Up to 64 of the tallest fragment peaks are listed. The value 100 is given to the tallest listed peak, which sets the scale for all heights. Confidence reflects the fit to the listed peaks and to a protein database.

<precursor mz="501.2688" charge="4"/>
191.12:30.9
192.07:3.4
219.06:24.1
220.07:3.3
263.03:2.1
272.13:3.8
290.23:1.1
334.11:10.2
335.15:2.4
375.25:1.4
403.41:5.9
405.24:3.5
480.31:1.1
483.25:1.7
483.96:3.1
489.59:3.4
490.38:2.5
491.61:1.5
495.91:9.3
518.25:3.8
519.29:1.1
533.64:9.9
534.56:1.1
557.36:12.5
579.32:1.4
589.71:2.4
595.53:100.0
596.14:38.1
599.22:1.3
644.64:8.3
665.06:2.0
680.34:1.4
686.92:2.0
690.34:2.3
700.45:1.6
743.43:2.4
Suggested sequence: AFDALGVHDVGDLLGHLPR (99%)
Chemical formula: C90H140N26O26 | Calculated monoisotopic mass: 2001.0432 Da | Intensity explained: 85% | Order taken from the database: G6-H8, D9-D12, L13-L17, P18-R19
Fragment annotation: y_2 at 272.13 | y_7++ at 403.41 | y_11++ at 596.14 | y_14+++ at 495.91 | y_15+++ at 533.64 | y_17+++ at 595.53 | y_18+++ at 644.64 | b_2 at 219.06 | b_3 at 334.11 | b_4 at 405.24 | b_5 at 518.25 | a_2 at 191.12 | y_16+++ or b_6-H2O at 557.36 | b_5 iso1 at 519.29

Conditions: The sample originates from Cutibacterium granulosum DSM 20700. The protease here was trypsin. Peptides were fragmented with CID and the spectra were recorded on Orbitrap Fusion Lumos. Fragments were measured at unit resolution, so match them within 0.5 m/z.